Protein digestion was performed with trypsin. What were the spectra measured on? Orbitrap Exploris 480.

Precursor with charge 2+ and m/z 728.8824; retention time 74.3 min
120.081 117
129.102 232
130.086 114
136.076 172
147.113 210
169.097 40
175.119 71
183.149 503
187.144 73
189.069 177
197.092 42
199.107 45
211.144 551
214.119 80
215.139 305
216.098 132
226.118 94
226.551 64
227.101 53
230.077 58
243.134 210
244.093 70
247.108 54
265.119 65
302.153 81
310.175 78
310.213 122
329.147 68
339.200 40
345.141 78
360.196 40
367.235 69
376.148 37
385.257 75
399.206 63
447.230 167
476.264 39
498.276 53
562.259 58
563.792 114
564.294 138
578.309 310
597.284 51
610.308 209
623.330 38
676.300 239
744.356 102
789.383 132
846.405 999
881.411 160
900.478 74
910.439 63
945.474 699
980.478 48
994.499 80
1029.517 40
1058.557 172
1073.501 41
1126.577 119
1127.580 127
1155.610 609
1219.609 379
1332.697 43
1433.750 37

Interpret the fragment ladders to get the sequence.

The precursor m/z of 728.8824 at charge 2+ translates to a neutral mass of 1455.750 Da.

y series, read from the C-terminus, starting from water plus a proton (19.018):
y1 175.119: +156.101 = R
y? 360.196: +185.077 = possibly A + N, or G + Q
y? 447.230: +87.034 = S
y? 562.259: +115.029 = D
y? 676.300: +114.041 = N
y? 789.383: +113.083 = L/I
y? 846.405: +57.022 = G
y? 945.474: +99.069 = V
y? 1058.557: +113.083 = L/I
y? 1155.610: +97.053 = P
From the last y ion to the whole peptide (MH+): 301.15 = a gap (residues unknown)

b series, read from the N-terminus, starting from a proton (1.007):
b2 189.069: +188.062 = possibly G + M, or S + T
b3 302.153: +113.084 = L/I
b4 399.206: +97.053 = P

From these steps alone: (188.062 Da)LPLVGLNDS(185.077 Da)R. I and L are not distinguished.

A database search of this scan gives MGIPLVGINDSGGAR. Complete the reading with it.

188.062 Da is MG, whose residues add up to 188.062.
185.077 Da is GGA, whose residues add up to 185.080.
Calculated mass 1455.750 Da; observed 1455.750 Da.

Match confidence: confident, 99%
Assigned peaks: y1+ = 175.119; b2+ = 189.069; b3+ = 302.153; PLV internal = 310.213; y4+ = 360.196; PLVG internal = 367.235; b4+ = 399.206; y5+ = 447.230; y6+ = 562.259; y12++ = 578.309; y7+ = 676.300; y8+ = 789.383; y9+ = 846.405; y10+ = 945.474; y11+ = 1058.557; y12+ = 1155.610
Further peaks fit a co-eluting peptide: LETNEYTLPQLHFGTEYK, 3+, precursor 728.36. Ions: y1+ = 147.113; b2+ = 243.134; y2+ = 310.175; y5+ = 597.284; y6+ = 744.356; y7+ = 881.411; y8+ = 994.499; y10+ = 1219.609; y11+ = 1332.697; y12+ = 1433.750